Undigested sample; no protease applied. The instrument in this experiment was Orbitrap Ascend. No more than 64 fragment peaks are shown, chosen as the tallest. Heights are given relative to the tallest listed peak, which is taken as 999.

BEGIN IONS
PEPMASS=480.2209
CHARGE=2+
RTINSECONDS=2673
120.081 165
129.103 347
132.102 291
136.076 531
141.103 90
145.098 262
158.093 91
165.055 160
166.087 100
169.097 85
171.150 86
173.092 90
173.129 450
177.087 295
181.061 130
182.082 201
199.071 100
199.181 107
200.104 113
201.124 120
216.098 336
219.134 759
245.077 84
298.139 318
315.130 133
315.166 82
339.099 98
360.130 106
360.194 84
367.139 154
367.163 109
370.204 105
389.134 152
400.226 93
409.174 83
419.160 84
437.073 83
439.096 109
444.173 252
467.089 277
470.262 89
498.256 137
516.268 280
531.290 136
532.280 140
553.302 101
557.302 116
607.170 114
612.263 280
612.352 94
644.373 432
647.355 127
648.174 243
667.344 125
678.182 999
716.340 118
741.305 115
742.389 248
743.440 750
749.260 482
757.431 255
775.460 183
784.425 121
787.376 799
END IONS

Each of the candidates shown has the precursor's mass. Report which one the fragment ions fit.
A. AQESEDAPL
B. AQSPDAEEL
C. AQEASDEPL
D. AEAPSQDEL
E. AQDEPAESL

Choice E (AQDEPAESL). Ion matches (b and y): 2 for A, 2 for B, 2 for C, 1 for D and 8 for E.

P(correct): 0.99
Identified fragments: y1 (132.10) | b2 (200.10) | y2-H2O (201.12) | y2 (219.13) | b3 (315.13) | b4 (444.17) | y5-H2O (498.26) | y5 (516.27) | b6 (612.26) | b7 (741.31)